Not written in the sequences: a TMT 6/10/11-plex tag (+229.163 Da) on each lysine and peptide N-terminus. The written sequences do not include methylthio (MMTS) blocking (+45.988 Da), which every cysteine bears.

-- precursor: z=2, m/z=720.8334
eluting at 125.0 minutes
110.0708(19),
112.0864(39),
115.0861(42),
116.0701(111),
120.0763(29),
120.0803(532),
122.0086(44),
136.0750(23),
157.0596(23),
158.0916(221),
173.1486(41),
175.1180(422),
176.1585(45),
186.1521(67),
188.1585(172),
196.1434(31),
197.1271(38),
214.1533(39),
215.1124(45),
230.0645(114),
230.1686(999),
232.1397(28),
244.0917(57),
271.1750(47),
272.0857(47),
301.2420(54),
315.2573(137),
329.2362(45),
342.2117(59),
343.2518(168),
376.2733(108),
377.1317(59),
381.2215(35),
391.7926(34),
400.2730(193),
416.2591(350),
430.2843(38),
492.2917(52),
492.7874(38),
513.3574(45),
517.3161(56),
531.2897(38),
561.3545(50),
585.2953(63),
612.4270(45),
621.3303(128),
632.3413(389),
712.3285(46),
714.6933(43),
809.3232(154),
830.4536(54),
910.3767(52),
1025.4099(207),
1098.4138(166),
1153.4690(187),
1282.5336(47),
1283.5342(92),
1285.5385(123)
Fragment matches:
y_1 +R: 175.1180
y_3 +QI: 416.2591
y_4 +D: 531.2897
y_6 +CE: 809.3232
y_9 +SSD: 1098.4138
b_1 +L: 343.2518
b_2 +S: 430.2843
b_3 +S: 517.3161
b_4 +D: 632.3413
b_6 +CE: 910.3767
b_7 +D: 1025.4099
b_8 +Q: 1153.4690
y_1-NH3: 158.0916
y_2-NH3: 271.1750
a_1: 315.2573
int. DQ: 244.0917
Imm-R-NH3: 112.0864
cleaved tag: 230.1686
Best candidate: LSSDCEDQIR
Assignment confidence: 99%
Also possible: none in contention
Elemental formula: C54[13C]4H98N15[15N]O22S2
Calculated mass: 1439.6588 Da
Bonds covered: 8 of 9
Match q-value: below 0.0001
Neutral mass: 1439.652 Da

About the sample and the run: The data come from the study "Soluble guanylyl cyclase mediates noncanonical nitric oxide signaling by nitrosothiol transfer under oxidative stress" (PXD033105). The study covers Mus musculus and Rattus norvegicus. Digest: trypsin. MS/MS acquired on Q Exactive HF.